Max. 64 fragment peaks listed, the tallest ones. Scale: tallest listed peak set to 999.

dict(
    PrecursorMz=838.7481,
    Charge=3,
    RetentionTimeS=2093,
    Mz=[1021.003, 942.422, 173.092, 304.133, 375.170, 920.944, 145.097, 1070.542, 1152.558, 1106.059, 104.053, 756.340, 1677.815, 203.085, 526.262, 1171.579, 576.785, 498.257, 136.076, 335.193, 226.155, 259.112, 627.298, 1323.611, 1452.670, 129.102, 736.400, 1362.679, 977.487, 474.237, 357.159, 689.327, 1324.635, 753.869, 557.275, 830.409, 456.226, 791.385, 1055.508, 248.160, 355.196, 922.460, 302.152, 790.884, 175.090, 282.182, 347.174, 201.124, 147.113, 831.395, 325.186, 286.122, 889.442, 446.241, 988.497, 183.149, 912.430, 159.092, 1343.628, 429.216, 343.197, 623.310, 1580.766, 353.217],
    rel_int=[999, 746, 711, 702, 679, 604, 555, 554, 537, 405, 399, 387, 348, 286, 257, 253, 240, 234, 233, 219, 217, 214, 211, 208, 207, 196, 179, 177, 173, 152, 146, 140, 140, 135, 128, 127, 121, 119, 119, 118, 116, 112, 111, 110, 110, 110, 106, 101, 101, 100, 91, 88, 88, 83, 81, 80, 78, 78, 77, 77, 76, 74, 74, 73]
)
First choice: TAMAVSLYPKEGNPLWEEYSTK
Assignment confidence: 99%
Mods: none
Theoretical neutral mass: 2513.2148 Da
Precursor error: +3.0 ppm
Share of listed intensity explained: 88%
Cleavages seen: 19 of 21
Protein match: Putative aminopeptidase (Celly_0601, F0RAP3)
Location: 350-371
Species: Cellulophaga lytica
Peaks accounted for:
104.053	immonium M
129.102	y1-H2O
136.076	immonium Y
145.097	a2
147.113	y1
159.092	y3-H2O^2+
173.092	b2
175.090	int(AM-CO)
201.124	int(SL)
203.085	int(AM)
226.155	int(PK)
248.160	y2
286.122	b3-H2O
302.152	int(MAV)
304.133	b3
325.186	int(NPL)
335.193	y3
347.174	a4
355.196	int(PKE)
357.159	b4-H2O
375.170	b4
429.216	int(LWE)
446.241	a5
456.226	b5-H2O
474.237	b5
498.257	y4
526.262	int(PKEGN)
576.785	y9^2+
627.298	y5
756.340	y6
790.884	y13^2+
791.385	y13^2+ M+1
830.409	y14-H2O^2+
912.430	y15-NH3^2+
920.944	y15^2+
942.422	y7
977.487	y16^2+
1021.003	y17^2+
1055.508	y8
1070.542	y18^2+
1106.059	y19^2+
1152.558	y9
1171.579	y20^2+
1323.611	y11
1362.679	b13
1452.670	y12
1580.766	y13
1677.815	y14

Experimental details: The study's record names Cellulophaga lytica and Pseudosulfitobacter pseudonitzschiae. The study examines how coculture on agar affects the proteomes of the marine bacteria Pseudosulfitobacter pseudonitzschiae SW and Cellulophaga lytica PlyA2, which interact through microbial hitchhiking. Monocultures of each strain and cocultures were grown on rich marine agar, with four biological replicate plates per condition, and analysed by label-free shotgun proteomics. Conditions of this sample: material: cells from agar colonies; medium: RMAR agar (1.2% agar). The enzyme used for digestion was trypsin. Setup: Orbitrap Exploris 480, HCD.